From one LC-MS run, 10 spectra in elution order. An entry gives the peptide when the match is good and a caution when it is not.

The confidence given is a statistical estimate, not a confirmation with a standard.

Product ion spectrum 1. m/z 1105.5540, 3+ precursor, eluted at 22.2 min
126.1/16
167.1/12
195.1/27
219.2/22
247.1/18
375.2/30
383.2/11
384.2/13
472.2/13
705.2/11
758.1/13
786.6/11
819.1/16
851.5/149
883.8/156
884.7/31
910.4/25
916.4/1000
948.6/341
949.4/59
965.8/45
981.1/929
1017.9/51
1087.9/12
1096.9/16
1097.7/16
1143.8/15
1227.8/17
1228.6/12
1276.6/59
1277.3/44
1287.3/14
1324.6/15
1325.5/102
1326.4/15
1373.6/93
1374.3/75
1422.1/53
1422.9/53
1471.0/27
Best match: VFQPPPPPPAPSGDGATEKERGPGGQQPPQHR isolated at M+1 (very low) or VFQPPPPPPAPSGDGATEKERGPGGQ(+0.98)QPPQHR (very low) or VFQPPPPPPAPSGDGATEKERGPGGQQPPQ(+0.98)HR (very low) or VFQPPPPPPAPSGDGATEKERGPGGQQ(+0.98)PPQHR (very low)
Labelled peaks for the first candidate: 219.2 is a2, 247.1 is b2, 375.2 is b3, 472.2 is b4, 883.8 is y26³⁺, 948.6 is y28³⁺, 965.8 is y18²⁺, 1373.6 is y27²⁺, 1422.1 is y28²⁺

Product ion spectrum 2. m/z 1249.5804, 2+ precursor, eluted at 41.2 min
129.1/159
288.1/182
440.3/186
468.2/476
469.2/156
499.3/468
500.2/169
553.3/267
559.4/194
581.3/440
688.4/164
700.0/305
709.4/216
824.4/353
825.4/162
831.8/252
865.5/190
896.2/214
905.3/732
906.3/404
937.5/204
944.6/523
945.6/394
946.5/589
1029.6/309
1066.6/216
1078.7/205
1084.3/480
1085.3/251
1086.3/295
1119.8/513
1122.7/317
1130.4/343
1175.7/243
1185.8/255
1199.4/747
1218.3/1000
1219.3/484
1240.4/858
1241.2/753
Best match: MQAHIQDLEEQLDEEEGARQK isolated at M+1 (low) or MQAHIQDLEEQ(+0.98)LDEEEGARQK (very low)
Labelled peaks for the first candidate: 129.1 is y1-H2O, 440.3 is a4, 468.2 is b4, 469.2 is b4 iso1, 553.3 is a5, 559.4 is y5, 581.3 is b5, 688.4 is y6, 709.4 is b6, 824.4 is b7, 825.4 is b7 iso1, 937.5 is b8, 946.5 is y8, 1066.6 is b9, 1084.3 is y18²⁺, 1119.8 is y19²⁺, 1240.4 is prec-H2O²⁺

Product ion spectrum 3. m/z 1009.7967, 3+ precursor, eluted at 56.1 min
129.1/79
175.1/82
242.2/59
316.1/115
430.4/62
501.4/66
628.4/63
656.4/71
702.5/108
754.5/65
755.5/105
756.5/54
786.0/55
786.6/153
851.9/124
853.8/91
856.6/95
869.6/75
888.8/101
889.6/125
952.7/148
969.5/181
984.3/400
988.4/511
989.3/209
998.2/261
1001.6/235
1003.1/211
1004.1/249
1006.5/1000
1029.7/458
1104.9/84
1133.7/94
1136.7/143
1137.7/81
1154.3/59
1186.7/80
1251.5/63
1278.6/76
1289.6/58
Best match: FLSNGHVTIPGQQDKDMFQETM(+15.99)EAMR isolated at M+1 (low) or FLSNGHVTIPGQQ(+0.98)DKDMFQETM(+15.99)EAMR (very low) or FLSNGHVTIPGQQ(+0.98)DKDMFQETMEAM(+15.99)R (very low)
Labelled peaks for the first candidate: 175.1 is y1, 501.4 is b5-H2O, 628.4 is a6, 656.4 is b6, 754.5 is y6, 755.5 is b7, 756.5 is b7 iso1, 856.6 is b8, 869.6 is b16²⁺, 888.8 is y14²⁺, 952.7 is y15²⁺, 969.5 is b9, 1029.7 is y17²⁺, 1136.7 is y19²⁺, 1251.5 is b12, 1289.6 is y10

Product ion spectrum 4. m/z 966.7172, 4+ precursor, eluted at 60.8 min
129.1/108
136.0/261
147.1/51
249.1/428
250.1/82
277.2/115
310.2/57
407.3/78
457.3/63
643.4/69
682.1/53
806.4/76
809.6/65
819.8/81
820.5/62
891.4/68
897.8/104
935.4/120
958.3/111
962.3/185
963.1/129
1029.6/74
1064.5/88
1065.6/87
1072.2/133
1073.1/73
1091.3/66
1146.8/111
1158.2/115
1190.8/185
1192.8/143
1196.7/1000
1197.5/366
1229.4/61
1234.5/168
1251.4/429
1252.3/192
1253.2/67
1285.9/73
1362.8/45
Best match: YIDQEELNKTKPIWTRNPDDITQEEYGEFYK isolated at M+1 (moderate)
Labelled peaks: 129.1 is y1-H2O, 136.0 is imm Y, 147.1 is y1, 249.1 is a2, 277.2 is b2, 310.2 is y2, 457.3 is y3, 643.4 is y5, 682.1 is b11²⁺, 806.4 is y6, 819.8 is b20³⁺, 891.4 is b7, 935.4 is y7, 962.3 is prec-H2O⁴⁺, 1029.6 is y25³⁺, 1064.5 is y8, 1072.2 is y26³⁺, 1158.2 is y28³⁺, 1196.7 is y29³⁺, 1229.4 is b20²⁺, 1234.5 is b10, 1251.4 is y20²⁺, 1285.9 is b21²⁺, 1362.8 is b11

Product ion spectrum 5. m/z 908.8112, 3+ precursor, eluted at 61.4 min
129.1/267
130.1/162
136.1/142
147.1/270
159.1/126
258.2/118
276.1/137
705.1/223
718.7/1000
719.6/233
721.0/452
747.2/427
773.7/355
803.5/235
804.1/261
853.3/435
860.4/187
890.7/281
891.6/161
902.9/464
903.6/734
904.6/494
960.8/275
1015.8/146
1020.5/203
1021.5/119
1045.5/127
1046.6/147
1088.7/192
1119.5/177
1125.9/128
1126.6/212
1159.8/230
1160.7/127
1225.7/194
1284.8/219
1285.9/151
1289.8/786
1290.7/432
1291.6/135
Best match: RGILTLKYPIEHGIITNWD(-18.01)DMEK (very low) or RGILTLKYPIEHGIITNWDD(-18.01)MEK (very low)
Labelled peaks for the first candidate: 129.1 is a1 or y1-H2O, 136.1 is imm Y, 147.1 is y1, 159.1 is imm W, 258.2 is y2-H2O, 276.1 is y2, 721.0 is y12²⁺, 773.7 is b20³⁺, 853.3 is b15²⁺, 860.4 is b22³⁺, 890.7 is y15²⁺, 902.9 is prec-H2O³⁺, 903.6 is b16²⁺, 960.8 is b17²⁺, 1020.5 is y8, 1021.5 is y8 iso1, 1159.8 is b20²⁺, 1284.8 is b11 or y22²⁺, 1289.8 is b22²⁺

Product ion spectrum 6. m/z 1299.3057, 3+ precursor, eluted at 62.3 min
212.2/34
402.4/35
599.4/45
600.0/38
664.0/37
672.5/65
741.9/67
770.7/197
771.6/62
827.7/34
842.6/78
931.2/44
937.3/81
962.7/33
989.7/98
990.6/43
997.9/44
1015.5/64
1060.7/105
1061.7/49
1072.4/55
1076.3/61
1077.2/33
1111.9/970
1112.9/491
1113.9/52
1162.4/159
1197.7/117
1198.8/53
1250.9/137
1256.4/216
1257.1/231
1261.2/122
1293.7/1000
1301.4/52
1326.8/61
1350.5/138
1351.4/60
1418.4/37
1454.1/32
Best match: GGPAEGQLQENDRVAMVNGVSMDNVEHAFAVQQLRK isolated at M+1 (moderate) or GGPAEGQLQENDRVAMVN(+0.98)GVSMDNVEHAFAVQQLRK (very low)
Labelled peaks for the first candidate: 212.2 is b3, 664.0 is y11²⁺, 672.5 is y5, 770.7 is y13²⁺, 842.6 is y7, 937.3 is y16²⁺, 962.7 is b19²⁺, 989.7 is y8, 990.6 is y8 iso1, 1060.7 is y9, 1061.7 is y9 iso1, 1072.4 is y19²⁺, 1111.9 is b22-H2O²⁺ or b32-H2O³⁺, 1197.7 is y10, 1198.8 is y10 iso1, 1261.2 is y34³⁺, 1326.8 is y11, 1350.5 is y24²⁺, 1418.4 is b27²⁺

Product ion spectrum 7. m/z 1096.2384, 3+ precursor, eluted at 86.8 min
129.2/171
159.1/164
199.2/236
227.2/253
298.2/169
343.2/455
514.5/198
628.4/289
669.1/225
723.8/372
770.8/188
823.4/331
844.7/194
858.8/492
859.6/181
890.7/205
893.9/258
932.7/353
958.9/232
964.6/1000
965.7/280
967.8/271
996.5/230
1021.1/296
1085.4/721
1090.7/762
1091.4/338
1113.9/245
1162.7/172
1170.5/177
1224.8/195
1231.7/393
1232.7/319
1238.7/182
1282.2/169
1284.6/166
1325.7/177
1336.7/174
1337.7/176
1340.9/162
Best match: LLLNN(+0.98)DNLLREGAAHAFAQYNLDQFTPVK (very low) or LLLN(+0.98)NDNLLREGAAHAFAQYNLDQFTPVK (very low) or LLLNNDN(+0.98)LLREGAAHAFAQYNLDQFTPVK (very low)
Labelled peaks for the first candidate: 129.2 is y1-H2O, 199.2 is a2, 227.2 is b2, 343.2 is y3, 823.4 is b15²⁺, 858.8 is b16²⁺, 932.7 is b17²⁺, 967.8 is b18²⁺, 996.5 is a9, 1021.1 is y27³⁺, 1090.7 is prec-H2O³⁺, 1113.9 is b20²⁺, 1162.7 is b10-H2O, 1170.5 is b21²⁺, 1224.8 is y10, 1284.6 is b23²⁺

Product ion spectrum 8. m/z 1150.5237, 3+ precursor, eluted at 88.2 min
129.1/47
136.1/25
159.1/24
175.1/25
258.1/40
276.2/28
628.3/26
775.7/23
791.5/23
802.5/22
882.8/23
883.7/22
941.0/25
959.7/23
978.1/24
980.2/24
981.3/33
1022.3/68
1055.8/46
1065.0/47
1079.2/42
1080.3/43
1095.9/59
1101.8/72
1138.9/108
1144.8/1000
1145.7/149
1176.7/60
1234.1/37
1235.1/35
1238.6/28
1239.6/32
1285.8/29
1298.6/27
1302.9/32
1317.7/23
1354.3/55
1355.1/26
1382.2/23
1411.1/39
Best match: QELEEICHDLEARVEEEEERCQYLQAEK isolated at M+1 (very low)
Labelled peaks: 136.1 is imm Y, 276.2 is y2, 1055.8 is y17²⁺, 1138.9 is y9, 1176.7 is y19²⁺, 1285.8 is b21²⁺, 1302.9 is y21²⁺, 1354.3 is y22²⁺, 1411.1 is y23²⁺

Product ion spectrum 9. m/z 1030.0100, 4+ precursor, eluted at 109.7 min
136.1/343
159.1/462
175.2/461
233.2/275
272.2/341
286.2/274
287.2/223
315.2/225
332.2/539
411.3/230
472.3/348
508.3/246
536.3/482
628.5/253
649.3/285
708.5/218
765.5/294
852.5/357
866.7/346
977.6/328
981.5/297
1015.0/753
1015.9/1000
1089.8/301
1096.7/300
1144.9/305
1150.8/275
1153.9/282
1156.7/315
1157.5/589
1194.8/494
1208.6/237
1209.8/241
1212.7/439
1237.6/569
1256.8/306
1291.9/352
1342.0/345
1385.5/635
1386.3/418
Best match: YSVWIGGSILASLSTFQQM(+15.99)WISKQEYDESGPSIVHR isolated at M+1 (moderate) or YSVWIGGSILASLSTFQQ(+0.98)M(+15.99)WISKQEYDESGPSIVHR (very low) or YSVWIGGSILASLSTFQ(+0.98)QM(+15.99)WISKQEYDESGPSIVHR (very low)
Labelled peaks for the first candidate: 136.1 is imm Y, 159.1 is imm W, 175.2 is y1, 233.2 is b2-H2O, 332.2 is b3-H2O, 411.3 is y3, 508.3 is a4, 536.3 is b4, 649.3 is b5, 708.5 is y6, 765.5 is y7, 852.5 is y8, 866.7 is y15²⁺, 981.5 is y9, 1089.8 is y18²⁺ or y28³⁺, 1096.7 is y10, 1150.8 is y31-H2O³⁺, 1153.9 is y19²⁺, 1156.7 is y31³⁺, 1208.6 is y20-H2O²⁺, 1342.0 is y22²⁺, 1385.5 is y23²⁺

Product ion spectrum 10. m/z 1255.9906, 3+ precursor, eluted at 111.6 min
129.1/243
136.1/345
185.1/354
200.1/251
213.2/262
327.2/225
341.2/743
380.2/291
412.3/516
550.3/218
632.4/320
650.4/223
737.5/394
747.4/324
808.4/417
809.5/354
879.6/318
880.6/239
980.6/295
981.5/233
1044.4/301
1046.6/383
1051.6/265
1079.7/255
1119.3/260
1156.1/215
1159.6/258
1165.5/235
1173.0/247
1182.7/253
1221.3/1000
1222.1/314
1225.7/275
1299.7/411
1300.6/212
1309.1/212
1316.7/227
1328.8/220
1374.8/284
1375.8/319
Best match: LVQAPLDADGDNVLQEKEQITISQLSLVDLAGSER isolated at M+1 (high)
Modified residues: none
Chemical formula: C161H270N44O59
Explained intensity: 38%
Labelled peaks: 185.1 is a2, 213.2 is b2, 341.2 is b3, 412.3 is b4, 632.4 is y6, 737.5 is b7, 747.4 is y7, 808.4 is b8, 1044.4 is y19²⁺, 1046.6 is y10, 1159.6 is y11, 1173.0 is y21²⁺, 1374.8 is y13

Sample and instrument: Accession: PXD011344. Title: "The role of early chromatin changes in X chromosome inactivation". The material is from Mus musculus. Experimental condition: strain: TX1072 female embryonic stem cell line or derived clone; material: embryonic stem cell nuclear extract; extract: anti-FLAG immunoprecipitation, on-bead digest. Protein cleavage by trypsin. Run on Orbitrap Fusion, fragmented with HCD. Fragment masses are of low resolution, good to about 0.5 m/z.